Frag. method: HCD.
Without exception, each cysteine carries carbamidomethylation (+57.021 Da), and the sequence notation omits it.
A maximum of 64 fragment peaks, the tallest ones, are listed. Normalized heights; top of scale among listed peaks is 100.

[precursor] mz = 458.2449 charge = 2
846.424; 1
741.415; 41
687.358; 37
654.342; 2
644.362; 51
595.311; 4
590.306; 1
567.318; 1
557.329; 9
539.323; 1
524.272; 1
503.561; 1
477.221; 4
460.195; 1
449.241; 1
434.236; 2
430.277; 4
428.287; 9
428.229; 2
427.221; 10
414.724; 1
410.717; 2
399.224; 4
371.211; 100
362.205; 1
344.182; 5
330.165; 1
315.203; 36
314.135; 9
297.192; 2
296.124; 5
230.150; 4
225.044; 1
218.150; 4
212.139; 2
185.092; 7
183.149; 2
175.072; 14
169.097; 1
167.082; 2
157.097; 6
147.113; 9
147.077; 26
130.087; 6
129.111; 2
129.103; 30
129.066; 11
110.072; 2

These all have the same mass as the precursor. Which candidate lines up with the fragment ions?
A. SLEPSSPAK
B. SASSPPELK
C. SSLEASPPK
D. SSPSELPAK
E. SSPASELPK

The peptide is SSPSELPAK (D). Matching the b and y ions to the spectrum gives 6 for A, 2 for B, 5 for C, 10 for D and 6 for E.

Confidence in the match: 99%
Assignments:
m/z 147.113: y1+
m/z 218.150: y2+
m/z 315.203: y3+
m/z 428.287: y4+
m/z 557.329: y5+
m/z 644.362: y6+
m/z 741.415: y7+
m/z 371.211: y7++
m/z 414.724: y8++
m/z 175.072: b2+
m/z 129.103: y1-H2O+
m/z 130.087: y1-NH3+
m/z 297.192: y3-H2O+
m/z 539.323: y5-H2O+
m/z 362.205: y7-H2O++
m/z 147.077: a2+
m/z 449.241: prec-H2O++
m/z 157.097: internal-SP-CO
m/z 167.082: internal-SP-H2O
m/z 169.097: internal-PA
m/z 185.092: internal-SP
m/z 296.124: internal-PSE-H2O
m/z 314.135: internal-PSE
m/z 330.165: internal-SEL
m/z 427.221: internal-PSEL
m/z 524.272: internal-PSELP
m/z 595.311: internal-PSELPA